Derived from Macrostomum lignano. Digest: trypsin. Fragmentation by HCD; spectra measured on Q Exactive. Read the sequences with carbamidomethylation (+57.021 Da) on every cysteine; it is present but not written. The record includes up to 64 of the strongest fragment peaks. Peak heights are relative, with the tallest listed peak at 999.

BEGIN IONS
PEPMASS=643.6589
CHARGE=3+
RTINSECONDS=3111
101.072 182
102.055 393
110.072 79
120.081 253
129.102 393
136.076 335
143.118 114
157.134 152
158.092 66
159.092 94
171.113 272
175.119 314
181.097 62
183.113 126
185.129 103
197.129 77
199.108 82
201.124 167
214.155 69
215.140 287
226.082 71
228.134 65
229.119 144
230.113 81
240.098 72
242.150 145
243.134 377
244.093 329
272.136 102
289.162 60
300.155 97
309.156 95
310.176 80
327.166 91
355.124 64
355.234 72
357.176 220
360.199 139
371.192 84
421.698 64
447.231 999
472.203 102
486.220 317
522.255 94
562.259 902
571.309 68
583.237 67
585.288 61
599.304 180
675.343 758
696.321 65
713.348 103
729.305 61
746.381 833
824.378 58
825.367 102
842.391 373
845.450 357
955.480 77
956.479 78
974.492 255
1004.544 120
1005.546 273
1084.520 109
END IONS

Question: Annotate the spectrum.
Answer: 101.072: Imm-Q, 102.055: Imm-E, 143.118: internal VA-CO, 157.134: internal AL-CO, 158.092: y1-NH3, 171.113: internal VA, 175.119: y1, 185.129: internal AL, 201.124: internal DI-CO, 215.140: a2, 228.134: internal IN, 229.119: internal DI, 243.134: b2, 244.093: internal QD, 272.136: y2-NH3, 289.162: y2, 300.155: internal EVA, 357.176: internal QDI, 360.199: y3, 371.192: b3, 447.231: y4, 472.203: internal DINE, 486.220: b4, 562.259: y5, 571.309: a5, 599.304: b5, 675.343: y6, 696.321: b6-NH3, 713.348: b6, 746.381: y7, 824.378: b7-H2O, 825.367: b7-NH3, 842.391: b7, 845.450: y8, 955.480: b8, 956.479: y9-H2O, 974.492: y9, 1084.520: b9

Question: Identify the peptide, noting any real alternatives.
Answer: LEQDINELEVALDSANR, almost certain, 99%